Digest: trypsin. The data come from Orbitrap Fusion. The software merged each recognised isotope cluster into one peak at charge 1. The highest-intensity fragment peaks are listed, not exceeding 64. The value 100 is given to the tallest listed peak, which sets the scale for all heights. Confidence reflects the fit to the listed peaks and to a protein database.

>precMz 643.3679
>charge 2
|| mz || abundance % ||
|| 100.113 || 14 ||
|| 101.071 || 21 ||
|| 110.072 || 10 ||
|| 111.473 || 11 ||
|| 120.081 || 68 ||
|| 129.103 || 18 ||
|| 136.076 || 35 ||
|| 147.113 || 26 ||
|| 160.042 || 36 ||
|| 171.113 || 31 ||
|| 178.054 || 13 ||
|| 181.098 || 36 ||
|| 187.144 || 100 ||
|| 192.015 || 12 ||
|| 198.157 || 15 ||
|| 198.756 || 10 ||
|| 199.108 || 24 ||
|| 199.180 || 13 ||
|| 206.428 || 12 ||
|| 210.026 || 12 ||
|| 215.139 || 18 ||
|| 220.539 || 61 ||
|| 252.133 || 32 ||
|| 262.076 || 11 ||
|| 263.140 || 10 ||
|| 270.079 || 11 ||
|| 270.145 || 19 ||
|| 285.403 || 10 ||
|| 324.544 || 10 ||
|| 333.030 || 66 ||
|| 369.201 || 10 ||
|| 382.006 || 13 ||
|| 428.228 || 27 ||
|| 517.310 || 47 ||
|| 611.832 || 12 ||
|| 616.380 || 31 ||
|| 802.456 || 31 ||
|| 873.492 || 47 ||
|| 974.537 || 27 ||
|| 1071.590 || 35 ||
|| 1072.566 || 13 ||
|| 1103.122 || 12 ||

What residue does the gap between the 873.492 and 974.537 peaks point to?
Peak-to-peak difference 101.045; matches threonine (T), residue mass 101.048.

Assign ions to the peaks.
187.14,a2
873.49,y8
517.31,y5
1071.59,y10
252.13,int(PTA-H2O)
616.38,y6
802.46,y7
974.54,y9
270.15,int(PTA)
215.14,b2

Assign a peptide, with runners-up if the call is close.
TLPTAWVGALTR
Assignment confidence: firm

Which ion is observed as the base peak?
The peak at m/z 187.144 is a2: the first 2 residues (TL), charge 1+, minus CO.